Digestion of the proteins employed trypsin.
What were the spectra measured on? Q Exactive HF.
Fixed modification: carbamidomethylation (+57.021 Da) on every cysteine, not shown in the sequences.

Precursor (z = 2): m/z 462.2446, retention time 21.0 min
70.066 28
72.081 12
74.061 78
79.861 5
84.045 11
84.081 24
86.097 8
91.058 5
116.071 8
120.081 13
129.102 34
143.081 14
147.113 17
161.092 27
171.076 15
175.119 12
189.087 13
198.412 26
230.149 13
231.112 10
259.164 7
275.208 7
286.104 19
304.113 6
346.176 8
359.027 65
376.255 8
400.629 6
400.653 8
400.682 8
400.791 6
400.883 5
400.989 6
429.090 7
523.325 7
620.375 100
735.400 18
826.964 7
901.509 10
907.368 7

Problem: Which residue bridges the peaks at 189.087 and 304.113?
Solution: Gap: 115.026 | Match: aspartate (D) | Residue mass: 115.027

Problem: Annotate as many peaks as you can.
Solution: {"620.375": "y5", "74.061": "a1", "129.102": "y1-18", "70.066": "imm P", "161.092": "a2", "84.081": "imm K-17", "286.104": "b3-18", "735.400": "y6", "147.113": "y1", "171.076": "b2-18", "230.149": "internal-TK", "189.087": "b2", "120.081": "imm F", "346.176": "internal-PFT", "376.255": "y3", "275.208": "y2", "523.325": "y4", "304.113": "b3"}

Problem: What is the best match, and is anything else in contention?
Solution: TSDPFTKK
Probability: 99%

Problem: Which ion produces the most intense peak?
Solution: At m/z 620.375: y5, corresponding to the last 5 residues (PFTKK), charge 1+.

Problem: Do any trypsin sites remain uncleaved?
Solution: 1 found, after K7.

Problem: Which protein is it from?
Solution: Small ribosomal subunit protein eS1 (G4M051), residues 21 to 28.